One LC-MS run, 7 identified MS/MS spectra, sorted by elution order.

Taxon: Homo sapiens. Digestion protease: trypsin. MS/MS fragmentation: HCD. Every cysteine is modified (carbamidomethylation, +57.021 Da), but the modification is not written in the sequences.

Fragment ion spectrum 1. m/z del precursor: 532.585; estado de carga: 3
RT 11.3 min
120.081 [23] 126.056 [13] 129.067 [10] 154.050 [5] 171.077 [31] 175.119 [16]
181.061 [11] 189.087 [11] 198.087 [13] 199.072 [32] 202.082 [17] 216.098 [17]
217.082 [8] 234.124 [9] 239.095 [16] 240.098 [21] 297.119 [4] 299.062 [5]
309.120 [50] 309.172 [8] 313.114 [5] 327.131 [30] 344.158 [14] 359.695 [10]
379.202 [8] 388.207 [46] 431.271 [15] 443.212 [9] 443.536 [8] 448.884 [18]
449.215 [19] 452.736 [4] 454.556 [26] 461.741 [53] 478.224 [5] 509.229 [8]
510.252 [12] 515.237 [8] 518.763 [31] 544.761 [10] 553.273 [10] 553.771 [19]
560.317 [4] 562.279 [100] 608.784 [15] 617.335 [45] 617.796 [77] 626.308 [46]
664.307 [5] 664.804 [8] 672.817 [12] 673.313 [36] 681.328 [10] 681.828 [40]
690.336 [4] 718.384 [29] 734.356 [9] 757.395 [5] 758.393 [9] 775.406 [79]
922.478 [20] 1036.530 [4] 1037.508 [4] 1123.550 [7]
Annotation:
immonium F: 120.081
y_1: 175.119
a_2: 189.087
internal-SQ-H2O: 198.087
b_2-H2O: 199.072
internal-SN: 202.082
internal-SQ: 216.098
b_2: 217.082
y_5 2+: 309.172
b_3-H2O: 327.131
internal-SQQ: 344.158
y_6 2+: 359.695
y_7-H2O 2+: 379.202
y_7 2+: 388.207
y_3: 431.271
y_8-H2O 2+: 452.736
y_8 2+: 461.741
y_9-NH3 2+: 510.252
y_9 2+: 518.763
y_10-H2O 2+: 553.273
y_4: 560.317
y_10 2+: 562.279
y_5: 617.335
y_11-NH3 2+: 617.796
y_11 2+: 626.308
y_12-H2O 2+: 681.328
y_12-NH3 2+: 681.828
y_12 2+: 690.336
y_6: 718.384
y_7-H2O: 757.395
y_7: 775.406
y_8: 922.478
y_10: 1123.550
Best hit: ESQQSNFGTGEQKR
Est. probability: 99%
Close rivals: none in contention

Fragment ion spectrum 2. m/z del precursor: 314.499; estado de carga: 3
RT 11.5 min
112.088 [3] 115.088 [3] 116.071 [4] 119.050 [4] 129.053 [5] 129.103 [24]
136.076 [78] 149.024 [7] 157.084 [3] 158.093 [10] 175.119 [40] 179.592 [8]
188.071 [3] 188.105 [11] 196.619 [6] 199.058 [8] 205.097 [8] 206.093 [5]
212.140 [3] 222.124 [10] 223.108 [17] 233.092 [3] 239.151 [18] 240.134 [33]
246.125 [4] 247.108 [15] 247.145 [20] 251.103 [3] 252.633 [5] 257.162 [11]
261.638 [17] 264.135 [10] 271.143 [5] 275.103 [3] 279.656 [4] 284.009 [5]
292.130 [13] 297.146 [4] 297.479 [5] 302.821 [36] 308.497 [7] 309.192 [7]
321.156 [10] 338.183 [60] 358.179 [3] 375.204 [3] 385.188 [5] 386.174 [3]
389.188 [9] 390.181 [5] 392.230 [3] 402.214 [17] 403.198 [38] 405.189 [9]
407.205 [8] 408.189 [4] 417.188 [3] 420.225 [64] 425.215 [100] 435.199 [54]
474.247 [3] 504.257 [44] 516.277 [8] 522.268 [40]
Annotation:
immonium R-NH3: 112.088
immonium Y: 136.076
y_1-NH3: 158.093
y_1: 175.119
internal-SY-CO: 223.108
internal-SY-H2O: 233.092
b_2-H2O: 239.151
b_2-NH3: 240.134
internal-SY: 251.103
y_4-H2O 2+: 252.633
b_2: 257.162
y_4 2+: 261.638
internal-QY-CO: 264.135
internal-QY: 292.130
prec-H2O 3+: 308.497
y_2-NH3: 321.156
y_2: 338.183
a_3: 392.230
b_3-H2O: 402.214
b_3-NH3: 403.198
y_3-H2O: 407.205
y_3-NH3: 408.189
b_3: 420.225
y_3: 425.215
y_4-H2O: 504.257
y_4: 522.268
Best hit: KQYPSYR
Est. probability: 99%
Close rivals: none in contention

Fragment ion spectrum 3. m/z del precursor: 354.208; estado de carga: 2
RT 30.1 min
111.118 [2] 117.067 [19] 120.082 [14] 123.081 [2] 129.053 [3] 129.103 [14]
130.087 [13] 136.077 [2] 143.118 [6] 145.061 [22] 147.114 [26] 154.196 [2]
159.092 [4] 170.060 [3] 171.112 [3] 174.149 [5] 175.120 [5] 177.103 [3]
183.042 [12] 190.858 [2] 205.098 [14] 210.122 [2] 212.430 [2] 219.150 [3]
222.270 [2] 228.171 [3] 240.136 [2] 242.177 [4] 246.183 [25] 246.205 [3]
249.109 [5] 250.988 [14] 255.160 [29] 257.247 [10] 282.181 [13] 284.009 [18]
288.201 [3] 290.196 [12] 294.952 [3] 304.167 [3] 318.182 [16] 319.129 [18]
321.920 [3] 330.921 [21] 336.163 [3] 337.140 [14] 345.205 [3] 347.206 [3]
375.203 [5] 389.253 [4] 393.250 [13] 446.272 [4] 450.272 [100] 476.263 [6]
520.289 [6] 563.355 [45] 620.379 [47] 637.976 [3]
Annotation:
a_2: 117.067
immonium F: 120.082
y_1-H2O: 129.103
y_1-NH3: 130.087
internal-GL-CO: 143.118
b_2: 145.061
y_1: 147.114
internal-GL: 171.112
internal-GF-CO: 177.103
internal-GF: 205.098
y_2-H2O: 228.171
b_3-H2O: 240.136
y_2: 246.183
y_5 2+: 282.181
internal-GFV: 304.167
internal-LGF: 318.182
prec-H2O 2+: 345.205
internal-GLGF: 375.203
y_3: 393.250
y_4: 450.272
y_5: 563.355
y_6: 620.379
Best hit: SGLGFVK
Est. probability: 99%
Close rivals: none in contention

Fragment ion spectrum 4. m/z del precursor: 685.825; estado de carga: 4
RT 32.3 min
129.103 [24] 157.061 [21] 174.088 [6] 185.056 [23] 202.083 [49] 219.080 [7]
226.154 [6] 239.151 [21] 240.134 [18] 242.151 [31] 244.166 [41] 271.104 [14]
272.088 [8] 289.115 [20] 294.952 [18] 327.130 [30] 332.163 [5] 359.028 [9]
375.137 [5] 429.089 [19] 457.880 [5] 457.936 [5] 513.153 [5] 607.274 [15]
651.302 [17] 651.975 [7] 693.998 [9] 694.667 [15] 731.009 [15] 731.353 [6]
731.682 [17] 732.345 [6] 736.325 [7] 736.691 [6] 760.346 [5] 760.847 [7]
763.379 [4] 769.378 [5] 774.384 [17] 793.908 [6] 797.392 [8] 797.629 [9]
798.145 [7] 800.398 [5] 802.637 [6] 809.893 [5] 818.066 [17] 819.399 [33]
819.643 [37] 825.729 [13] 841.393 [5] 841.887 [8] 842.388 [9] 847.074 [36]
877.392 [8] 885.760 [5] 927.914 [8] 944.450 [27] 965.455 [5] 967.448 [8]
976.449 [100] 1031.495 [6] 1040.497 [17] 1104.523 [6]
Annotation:
y_1-H2O: 129.103
a_2: 174.088
b_2-NH3: 185.056
b_2: 202.083
internal-SM: 219.080
y_2-H2O: 226.154
internal-LQ: 242.151
y_2: 244.166
b_3-H2O: 271.104
b_3-NH3: 272.088
b_3: 289.115
internal-SML: 332.163
y_5: 607.274
y_17 3+: 651.302
y_18 3+: 693.998
y_6: 736.325
y_19 3+: 736.691
y_13 2+: 760.346
y_13 2+ M+1: 760.847
y_20 3+: 774.384
y_21 3+: 818.066
y_14 2+: 841.887
y_14 2+ M+1: 842.388
y_22 3+: 847.074
y_15 2+: 877.392
y_16 2+: 927.914
y_17-CH4SO 2+: 944.450
y_17-H2O 2+: 967.448
y_17 2+: 976.449
y_18-H2O 2+: 1031.495
y_18 2+: 1040.497
y_19 2+: 1104.523
Best hit: SNSMLQKPTAYVRPMDGQESM(+15.99)EPK
Est. probability: 98%
Close rivals: none in contention

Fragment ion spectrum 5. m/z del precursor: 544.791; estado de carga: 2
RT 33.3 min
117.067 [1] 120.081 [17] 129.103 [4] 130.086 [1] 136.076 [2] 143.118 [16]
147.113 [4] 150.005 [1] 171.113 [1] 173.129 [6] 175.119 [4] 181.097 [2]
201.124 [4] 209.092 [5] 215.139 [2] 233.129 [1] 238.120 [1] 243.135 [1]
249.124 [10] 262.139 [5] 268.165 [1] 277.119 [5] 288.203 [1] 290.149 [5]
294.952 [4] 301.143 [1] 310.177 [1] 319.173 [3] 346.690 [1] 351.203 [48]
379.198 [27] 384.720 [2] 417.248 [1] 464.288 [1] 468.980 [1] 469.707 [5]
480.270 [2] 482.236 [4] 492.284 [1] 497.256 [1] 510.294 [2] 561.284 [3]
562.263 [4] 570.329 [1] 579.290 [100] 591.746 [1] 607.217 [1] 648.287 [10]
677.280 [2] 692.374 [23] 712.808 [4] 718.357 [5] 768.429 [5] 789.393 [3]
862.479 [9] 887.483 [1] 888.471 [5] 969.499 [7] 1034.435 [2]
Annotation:
immonium Y: 136.076
internal-GL-CO: 143.118
internal-GL: 171.113
y_1: 175.119
b_2-H2O: 209.092
internal-PGL: 268.165
y_5 2+: 290.149
y_3: 319.173
y_6 2+: 346.690
b_4-H2O: 379.198
y_9 2+: 480.270
y_4: 482.236
b_5-H2O: 492.284
b_5: 510.294
y_5-H2O: 561.284
y_5-NH3: 562.263
y_5: 579.290
y_6: 692.374
y_8: 862.479
Best hit: EPGLLPYGSR
Est. probability: 99%
Close rivals: none in contention

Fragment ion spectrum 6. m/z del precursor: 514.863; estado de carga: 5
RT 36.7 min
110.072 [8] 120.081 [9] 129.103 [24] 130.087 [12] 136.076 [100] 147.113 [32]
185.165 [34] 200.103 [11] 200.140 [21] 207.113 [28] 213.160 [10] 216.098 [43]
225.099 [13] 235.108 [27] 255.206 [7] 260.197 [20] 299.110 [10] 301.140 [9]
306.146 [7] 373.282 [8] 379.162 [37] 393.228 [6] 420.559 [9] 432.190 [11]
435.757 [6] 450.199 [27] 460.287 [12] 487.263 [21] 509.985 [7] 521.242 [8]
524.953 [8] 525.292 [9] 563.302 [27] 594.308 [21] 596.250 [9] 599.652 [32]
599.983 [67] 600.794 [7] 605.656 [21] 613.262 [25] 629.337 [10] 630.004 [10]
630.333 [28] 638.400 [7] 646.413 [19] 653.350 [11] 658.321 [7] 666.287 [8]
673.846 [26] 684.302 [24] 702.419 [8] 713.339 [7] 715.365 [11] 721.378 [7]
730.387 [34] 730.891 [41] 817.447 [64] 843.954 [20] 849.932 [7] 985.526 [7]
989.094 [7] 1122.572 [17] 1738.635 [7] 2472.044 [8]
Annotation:
immonium H: 110.072
y_1-H2O: 129.103
y_1-NH3: 130.087
immonium Y: 136.076
y_1: 147.113
internal-VI-CO: 185.165
internal-AQ: 200.103
internal-YA-CO: 207.113
internal-VI: 213.160
b_2: 216.098
internal-SH: 225.099
internal-YA: 235.108
y_2: 260.197
internal-AYA: 306.146
y_3: 373.282
b_3: 379.162
y_11 3+: 420.559
b_4-H2O: 432.190
y_8 2+: 435.757
b_4: 450.199
y_13 3+: 487.263
y_14 3+: 524.953
y_14 3+ M+1: 525.292
y_16 3+: 605.656
b_5: 613.262
y_17 3+: 629.337
y_11 2+: 630.333
y_6: 646.413
b_6-H2O: 666.287
y_12 2+: 673.846
b_6: 684.302
y_13-H2O 2+: 721.378
y_13 2+: 730.387
y_13 2+ M+1: 730.891
y_15 2+: 843.954
y_9: 985.526
Best hit: SQYAYAAQNLLSHHDSHSSVILK with an M+1 precursor
Est. probability: 90%
Close rivals: none in contention

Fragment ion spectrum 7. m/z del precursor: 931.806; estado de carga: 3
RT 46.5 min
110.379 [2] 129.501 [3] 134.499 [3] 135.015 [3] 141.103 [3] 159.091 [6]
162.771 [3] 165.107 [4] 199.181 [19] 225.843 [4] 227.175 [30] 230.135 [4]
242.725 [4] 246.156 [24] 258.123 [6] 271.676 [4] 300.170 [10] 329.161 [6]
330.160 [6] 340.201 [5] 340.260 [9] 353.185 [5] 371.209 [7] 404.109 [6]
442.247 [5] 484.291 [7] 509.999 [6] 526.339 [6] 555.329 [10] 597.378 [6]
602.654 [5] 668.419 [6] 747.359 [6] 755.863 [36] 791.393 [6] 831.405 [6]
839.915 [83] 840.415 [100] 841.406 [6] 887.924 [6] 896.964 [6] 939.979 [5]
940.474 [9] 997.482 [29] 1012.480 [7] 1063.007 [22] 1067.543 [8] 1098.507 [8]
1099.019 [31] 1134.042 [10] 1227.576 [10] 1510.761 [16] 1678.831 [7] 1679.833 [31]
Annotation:
immonium W: 159.091
a_2: 199.181
b_2: 227.175
y_2: 246.156
internal-WA: 258.123
internal-IW: 300.170
internal-WAA: 329.161
b_3: 340.260
internal-PAPS: 353.185
internal-IWA: 371.209
internal-IWAA: 442.247
internal-IIWA: 484.291
b_4: 526.339
b_5: 597.378
b_6: 668.419
y_14-NH3 2+: 747.359
y_14 2+: 755.863
y_15 2+: 791.393
y_16-NH3 2+: 831.405
y_16 2+: 839.915
y_16 2+ M+1: 840.415
y_18 2+: 939.979
y_18 2+ M+1: 940.474
y_19 2+: 997.482
y_9: 1012.480
y_20 2+: 1063.007
y_21 2+: 1098.507
y_22 2+: 1134.042
y_16: 1678.831
y_16 M+1: 1679.833
Best hit: LIIWAAMDSIPAPSSVQGHNLTEDAR with an M+1 precursor
Est. probability: 90%
Close rivals: none in contention